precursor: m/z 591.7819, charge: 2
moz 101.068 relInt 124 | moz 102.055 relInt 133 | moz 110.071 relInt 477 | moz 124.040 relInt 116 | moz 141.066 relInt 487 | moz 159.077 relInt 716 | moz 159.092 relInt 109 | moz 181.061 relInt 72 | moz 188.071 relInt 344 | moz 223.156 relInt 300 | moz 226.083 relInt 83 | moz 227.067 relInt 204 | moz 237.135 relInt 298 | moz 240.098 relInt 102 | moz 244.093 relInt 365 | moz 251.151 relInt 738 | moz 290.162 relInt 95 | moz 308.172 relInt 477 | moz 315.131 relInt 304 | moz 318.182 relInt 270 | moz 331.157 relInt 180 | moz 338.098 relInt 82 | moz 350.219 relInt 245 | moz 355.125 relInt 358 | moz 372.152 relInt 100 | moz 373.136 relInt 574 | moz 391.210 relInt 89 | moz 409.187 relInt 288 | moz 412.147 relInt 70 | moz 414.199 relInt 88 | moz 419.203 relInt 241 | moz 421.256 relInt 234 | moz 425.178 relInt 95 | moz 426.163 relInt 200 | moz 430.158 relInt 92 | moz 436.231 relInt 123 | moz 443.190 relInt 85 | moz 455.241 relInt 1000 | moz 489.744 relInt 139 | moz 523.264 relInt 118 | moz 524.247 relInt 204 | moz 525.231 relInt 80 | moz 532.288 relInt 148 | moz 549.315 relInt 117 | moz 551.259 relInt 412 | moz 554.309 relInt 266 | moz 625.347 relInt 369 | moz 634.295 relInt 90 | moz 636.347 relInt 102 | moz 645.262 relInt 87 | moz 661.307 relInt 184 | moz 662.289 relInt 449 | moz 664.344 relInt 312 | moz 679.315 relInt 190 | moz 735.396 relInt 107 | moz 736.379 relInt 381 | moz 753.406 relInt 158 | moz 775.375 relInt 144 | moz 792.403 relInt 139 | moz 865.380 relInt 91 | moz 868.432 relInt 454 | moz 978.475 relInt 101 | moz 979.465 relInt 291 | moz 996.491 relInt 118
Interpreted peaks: 318.182 [y2 +LW], 455.241 [y3 +H], 554.309 [y4 +V], 625.347 [y5 +A], 753.406 [y6 +Q], 868.432 [y7 +D], 996.491 [y8 +Q], 315.131 [b3 +GEQ], 430.158 [b4 +D], 865.380 [b8], 736.379 [y6-NH3], 979.465 [y8-NH3], 412.147 [b4-H2O], 159.077 [a2], 308.172 [int(AVH)], 350.219 [int(VHL)], 355.125 [int(EQD-H2O)], 372.152 [int(QDQ)], 373.136 [int(EQD)], 414.199 [int(DQAV)], 421.256 [int(AVHL)], 436.231 [int(QAVH)], 443.190 [int(QDQA)], 102.055 [imm(E)], 110.071 [imm(H)], 159.092 [imm(W)]
Best hit: GEQDQAVHLW, probability 0.99
Mods: none
Molecular formula: C52H75N15O17
Matched intensity: 50%
Backbone bonds with an ion: 7 of 9
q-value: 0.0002

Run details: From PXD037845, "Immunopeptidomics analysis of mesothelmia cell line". organism=Homo sapiens. Enzyme field: none; sample not digested. The peptides were measured on Orbitrap Fusion.